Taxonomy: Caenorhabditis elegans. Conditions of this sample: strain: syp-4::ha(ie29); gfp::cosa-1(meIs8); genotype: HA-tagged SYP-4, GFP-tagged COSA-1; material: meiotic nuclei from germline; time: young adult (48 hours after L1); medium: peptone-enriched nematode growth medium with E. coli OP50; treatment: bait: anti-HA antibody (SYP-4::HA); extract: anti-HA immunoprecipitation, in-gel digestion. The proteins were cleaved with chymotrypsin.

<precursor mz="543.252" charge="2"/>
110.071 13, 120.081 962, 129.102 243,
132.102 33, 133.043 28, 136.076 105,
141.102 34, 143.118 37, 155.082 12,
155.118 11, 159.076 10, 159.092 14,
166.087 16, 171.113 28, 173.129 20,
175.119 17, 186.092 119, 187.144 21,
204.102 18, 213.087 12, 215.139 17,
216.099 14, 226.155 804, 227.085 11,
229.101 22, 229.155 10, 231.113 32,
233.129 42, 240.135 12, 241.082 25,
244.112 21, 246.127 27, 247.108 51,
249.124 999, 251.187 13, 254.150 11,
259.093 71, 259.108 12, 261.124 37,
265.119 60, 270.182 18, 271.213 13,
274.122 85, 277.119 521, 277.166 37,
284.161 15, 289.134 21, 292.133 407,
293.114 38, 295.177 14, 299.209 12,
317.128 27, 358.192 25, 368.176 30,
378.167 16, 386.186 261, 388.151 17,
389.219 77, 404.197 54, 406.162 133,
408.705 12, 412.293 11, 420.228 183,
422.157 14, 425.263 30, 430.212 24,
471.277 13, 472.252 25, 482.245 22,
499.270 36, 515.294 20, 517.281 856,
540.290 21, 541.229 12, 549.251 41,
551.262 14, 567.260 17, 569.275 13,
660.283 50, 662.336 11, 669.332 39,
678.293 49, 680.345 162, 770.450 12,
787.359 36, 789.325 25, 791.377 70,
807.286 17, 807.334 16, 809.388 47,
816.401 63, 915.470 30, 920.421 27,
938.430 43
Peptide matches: {"FEEYPKC(cam)L": "99%"}
Modifications: carbamidomethylation on C7; Elemental formula: C50H72N10O15S; Monoisotopic mass: 1084.4899 Da; Matched intensity: 79%; Bond coverage: 7 of 7; Taxon: Caenorhabditis elegans; Observed mass: 1084.489 Da; Stretches of unproven order: none
Annotated peaks: 132.102: y1, 292.133: y2, 420.228: y3, 517.281: y4, 680.345: y5, 809.388: y6, 938.430: y7, 277.119: b2, 406.162: b3, 274.122: y2-18, 499.270: y4-18, 791.377: y6-18, 920.421: y7-18, 259.108: b2-18, 388.151: b3-18, 249.124: a2, 378.167: a3, 226.155: internal PK, 233.129: internal YP-28, 241.082: internal EE-18, 259.093: internal EE, 261.124: internal YP, 265.119: internal EY-28, 289.134: internal KC(cam), 293.114: internal EY, 386.186: internal PKC(cam), 389.219: internal YPK, 422.157: internal EEY, 549.251: internal YPKC(cam), 120.081: imm F, 133.043: imm C(cam), 136.076: imm Y